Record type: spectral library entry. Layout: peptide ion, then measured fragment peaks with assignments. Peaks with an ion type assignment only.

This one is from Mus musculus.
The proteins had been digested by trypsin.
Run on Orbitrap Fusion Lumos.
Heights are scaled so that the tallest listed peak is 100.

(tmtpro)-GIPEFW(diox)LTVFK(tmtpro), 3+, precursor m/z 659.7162
120.08 29 imm F
173.13 5 internal-TV-CO
197.13 3 internal-LT-H2O
199.11 3 internal-PE-CO
201.12 3 internal-TV
215.14 3 internal-LT
227.10 7 internal-PE
305.21 7 whole tag
338.15 1 internal-FW(diox)-CO
362.24 20 b(1)
366.14 8 internal-FW(diox)
374.17 4 internal-PEF
447.32 19 a(2)
451.32 43 y(1)
475.32 100 b(2)
572.37 5 b(3)
592.24 13 internal-PEFW(diox)
598.39 95 y(2)
673.42 5 a(4)
697.46 19 y(3)
701.41 75 b(4)
798.50 18 y(4)
820.49 8 a(5)
848.48 25 b(5)
911.58 3 y(5)
1038.56 5 a(6)
1066.55 27 b(6)
1179.64 2 b(7)
1262.67 8 b(8)-H2O
1280.68 3 b(8)
Assignment confidence: 90%